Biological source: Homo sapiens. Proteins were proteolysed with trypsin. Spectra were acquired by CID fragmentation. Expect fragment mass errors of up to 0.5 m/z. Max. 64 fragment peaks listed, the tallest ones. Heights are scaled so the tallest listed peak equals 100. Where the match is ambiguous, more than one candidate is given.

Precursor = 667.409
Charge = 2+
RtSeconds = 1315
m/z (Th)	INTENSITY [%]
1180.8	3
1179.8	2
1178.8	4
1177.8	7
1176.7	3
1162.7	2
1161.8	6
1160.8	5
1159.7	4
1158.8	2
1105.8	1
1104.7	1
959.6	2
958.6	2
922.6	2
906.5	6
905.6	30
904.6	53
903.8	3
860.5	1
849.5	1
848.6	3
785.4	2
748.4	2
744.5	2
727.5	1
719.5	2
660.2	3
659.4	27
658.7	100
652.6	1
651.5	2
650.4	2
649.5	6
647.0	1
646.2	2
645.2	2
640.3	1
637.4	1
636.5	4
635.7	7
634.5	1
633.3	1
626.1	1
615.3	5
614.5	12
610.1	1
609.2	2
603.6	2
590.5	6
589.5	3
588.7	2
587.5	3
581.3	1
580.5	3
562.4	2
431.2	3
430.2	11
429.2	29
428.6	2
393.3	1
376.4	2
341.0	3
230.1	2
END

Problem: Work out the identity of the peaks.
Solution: 376.4 is y1, 429.2 is b5²⁺, 587.5 is a3, 590.5 is y3, 658.7 is precursor-H2O²⁺, 719.5 is y4, 848.6 is y5, 849.5 is y5 M+1

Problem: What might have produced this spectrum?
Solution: QK[TMT6plex]EEITK[TMT6plex] (firm, 98%)

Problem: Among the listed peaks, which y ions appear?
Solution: y1, y3, y4 and y5.

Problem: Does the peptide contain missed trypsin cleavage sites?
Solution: 1 (after K2).

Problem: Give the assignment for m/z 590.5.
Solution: m/z 590.5 is identified as y3, representing the last 3 residues (ITK), charge 1+.

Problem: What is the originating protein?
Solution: Coiled-coil domain-containing protein 22 (CCDC22, O60826), residues 507 to 513.